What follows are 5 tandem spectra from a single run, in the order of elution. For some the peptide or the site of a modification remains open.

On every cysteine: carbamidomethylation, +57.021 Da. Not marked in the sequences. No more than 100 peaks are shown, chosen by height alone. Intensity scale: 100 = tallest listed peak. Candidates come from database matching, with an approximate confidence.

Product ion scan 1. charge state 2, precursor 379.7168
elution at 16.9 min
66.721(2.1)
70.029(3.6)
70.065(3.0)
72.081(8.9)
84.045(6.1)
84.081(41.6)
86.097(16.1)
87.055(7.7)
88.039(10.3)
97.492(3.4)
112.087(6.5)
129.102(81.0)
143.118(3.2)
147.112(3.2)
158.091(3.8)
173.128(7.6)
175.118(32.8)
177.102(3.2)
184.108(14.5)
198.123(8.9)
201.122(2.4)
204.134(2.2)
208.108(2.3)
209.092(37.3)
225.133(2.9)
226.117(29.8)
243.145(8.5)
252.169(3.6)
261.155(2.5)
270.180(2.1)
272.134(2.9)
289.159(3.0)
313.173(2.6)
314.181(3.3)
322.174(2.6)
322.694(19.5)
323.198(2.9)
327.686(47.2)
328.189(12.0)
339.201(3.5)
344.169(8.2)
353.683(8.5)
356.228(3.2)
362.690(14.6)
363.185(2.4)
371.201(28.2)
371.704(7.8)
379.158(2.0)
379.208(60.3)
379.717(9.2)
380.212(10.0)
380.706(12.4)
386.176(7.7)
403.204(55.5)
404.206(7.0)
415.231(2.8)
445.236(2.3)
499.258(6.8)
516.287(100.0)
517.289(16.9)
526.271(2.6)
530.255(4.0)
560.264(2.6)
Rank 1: KAGVGGGGR (prob. 35%)
Measured neutral mass: 757.419 Da
Identified fragments: 72.081 [imm V] | 84.081 [imm K-NH3] | 112.087 [imm R-NH3] | 158.091 [y_1-NH3] | 175.118 [y_1] | 198.123 [b_5-H2O^2+] | 272.134 [y_3-NH3] | 289.159 [y_3] | 339.201 [b_4-NH3] | 356.228 [b_4] | 371.201 [parent-NH3^2+] | 371.704 [parent-NH3^2+ M+1] | 379.717 [parent^2+] | 386.176 [y_5-NH3] | 403.204 [y_5] | 404.206 [y_5 M+1]

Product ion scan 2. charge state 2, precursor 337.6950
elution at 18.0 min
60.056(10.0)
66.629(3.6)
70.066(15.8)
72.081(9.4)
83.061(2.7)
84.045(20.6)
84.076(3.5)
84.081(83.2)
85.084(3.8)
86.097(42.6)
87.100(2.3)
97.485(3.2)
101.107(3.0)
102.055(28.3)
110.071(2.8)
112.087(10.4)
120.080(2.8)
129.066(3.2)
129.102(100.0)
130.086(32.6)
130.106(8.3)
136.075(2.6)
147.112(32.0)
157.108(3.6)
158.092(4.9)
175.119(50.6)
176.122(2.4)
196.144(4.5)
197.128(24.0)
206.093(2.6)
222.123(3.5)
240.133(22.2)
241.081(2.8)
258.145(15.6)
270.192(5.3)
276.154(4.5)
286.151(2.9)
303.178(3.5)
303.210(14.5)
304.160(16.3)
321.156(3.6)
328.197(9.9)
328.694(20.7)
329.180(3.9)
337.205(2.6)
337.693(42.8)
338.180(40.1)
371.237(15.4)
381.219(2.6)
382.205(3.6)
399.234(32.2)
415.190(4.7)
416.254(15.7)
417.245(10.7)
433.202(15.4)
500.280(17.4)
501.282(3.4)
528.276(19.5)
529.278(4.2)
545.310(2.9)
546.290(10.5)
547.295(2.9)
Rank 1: not identified
Measured neutral mass: 673.375 Da

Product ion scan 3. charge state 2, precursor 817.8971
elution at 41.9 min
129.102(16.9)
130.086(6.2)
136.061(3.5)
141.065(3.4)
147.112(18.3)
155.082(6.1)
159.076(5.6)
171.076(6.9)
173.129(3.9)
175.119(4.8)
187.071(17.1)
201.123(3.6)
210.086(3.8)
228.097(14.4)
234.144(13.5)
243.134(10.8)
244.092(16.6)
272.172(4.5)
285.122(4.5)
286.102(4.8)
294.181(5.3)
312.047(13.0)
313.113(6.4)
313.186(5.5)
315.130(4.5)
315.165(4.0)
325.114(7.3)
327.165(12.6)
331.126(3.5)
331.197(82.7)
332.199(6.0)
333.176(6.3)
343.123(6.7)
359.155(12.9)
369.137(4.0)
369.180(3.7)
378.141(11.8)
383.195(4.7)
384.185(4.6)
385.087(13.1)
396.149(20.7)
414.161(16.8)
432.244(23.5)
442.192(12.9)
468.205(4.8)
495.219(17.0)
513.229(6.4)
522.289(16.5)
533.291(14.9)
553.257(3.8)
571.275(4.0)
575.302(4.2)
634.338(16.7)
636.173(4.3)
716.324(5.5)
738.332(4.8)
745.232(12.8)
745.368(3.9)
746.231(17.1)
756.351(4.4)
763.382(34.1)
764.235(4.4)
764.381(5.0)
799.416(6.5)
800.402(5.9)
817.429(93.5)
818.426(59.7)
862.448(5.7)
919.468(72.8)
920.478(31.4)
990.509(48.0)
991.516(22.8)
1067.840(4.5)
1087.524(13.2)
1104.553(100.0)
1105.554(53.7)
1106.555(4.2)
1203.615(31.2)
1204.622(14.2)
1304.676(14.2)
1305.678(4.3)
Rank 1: ENSNASLRSQMELR (prob. 35%)
Measured neutral mass: 1633.780 Da
Identified fragments: 175.119 [y_1] | 244.092 [b_2] | 313.113 [b_3-H2O] | 331.126 [b_3] | 716.324 [b_7] | 745.368 [y_6-H2O] | 763.382 [y_6] | 764.381 [y_6 M+1] | 919.468 [y_7] | 920.478 [y_7 M+1] | 1087.524 [b_10] | 1304.676 [y_11] | 1305.678 [y_11 M+1]

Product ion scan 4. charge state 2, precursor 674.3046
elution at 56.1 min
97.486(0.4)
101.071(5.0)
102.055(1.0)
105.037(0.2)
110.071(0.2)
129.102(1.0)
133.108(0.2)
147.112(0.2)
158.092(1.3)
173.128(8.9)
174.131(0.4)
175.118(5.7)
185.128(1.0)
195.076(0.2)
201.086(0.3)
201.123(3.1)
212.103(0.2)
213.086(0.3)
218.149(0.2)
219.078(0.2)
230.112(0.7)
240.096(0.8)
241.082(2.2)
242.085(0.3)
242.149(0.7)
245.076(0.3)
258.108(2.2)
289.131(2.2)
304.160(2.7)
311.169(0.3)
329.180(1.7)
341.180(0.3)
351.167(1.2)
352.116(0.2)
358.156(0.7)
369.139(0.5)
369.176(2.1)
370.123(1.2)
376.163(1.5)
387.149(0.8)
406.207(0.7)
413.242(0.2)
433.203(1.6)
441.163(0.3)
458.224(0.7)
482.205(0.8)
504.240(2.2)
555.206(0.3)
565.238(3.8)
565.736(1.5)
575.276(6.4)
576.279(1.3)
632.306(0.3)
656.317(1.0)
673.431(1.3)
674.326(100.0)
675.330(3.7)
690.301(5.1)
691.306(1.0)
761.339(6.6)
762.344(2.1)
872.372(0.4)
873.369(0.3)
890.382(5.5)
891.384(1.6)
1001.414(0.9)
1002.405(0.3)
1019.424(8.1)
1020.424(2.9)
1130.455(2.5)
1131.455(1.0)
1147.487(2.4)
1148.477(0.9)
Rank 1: unidentified
Measured neutral mass: 1346.595 Da

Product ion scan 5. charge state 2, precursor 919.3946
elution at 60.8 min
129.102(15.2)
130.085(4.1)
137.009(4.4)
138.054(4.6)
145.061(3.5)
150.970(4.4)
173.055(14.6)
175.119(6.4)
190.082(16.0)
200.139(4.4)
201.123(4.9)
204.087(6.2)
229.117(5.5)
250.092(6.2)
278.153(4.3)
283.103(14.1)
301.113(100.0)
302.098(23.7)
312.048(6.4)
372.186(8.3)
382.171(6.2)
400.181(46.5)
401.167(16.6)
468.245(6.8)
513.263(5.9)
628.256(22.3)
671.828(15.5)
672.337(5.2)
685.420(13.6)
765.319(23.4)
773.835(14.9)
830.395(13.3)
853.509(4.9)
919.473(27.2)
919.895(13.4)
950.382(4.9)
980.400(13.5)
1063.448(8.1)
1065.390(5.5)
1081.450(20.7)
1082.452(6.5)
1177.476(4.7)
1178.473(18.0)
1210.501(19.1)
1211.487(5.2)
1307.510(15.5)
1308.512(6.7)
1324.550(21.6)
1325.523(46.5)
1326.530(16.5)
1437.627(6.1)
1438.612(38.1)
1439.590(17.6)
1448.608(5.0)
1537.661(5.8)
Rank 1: no peptide assigned
Measured neutral mass: 1836.775 Da

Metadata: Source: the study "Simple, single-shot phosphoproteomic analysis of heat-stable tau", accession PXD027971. The study's record names Macaca mulatta and Rattus norvegicus. Experimental condition: material: dorsolateral prefrontal cortex; time: 15.5 years of age; age group: young; extract: heat-stable fraction, total lysate (unenriched). The sample was digested using trypsin. Mass spectrometer: Q Exactive.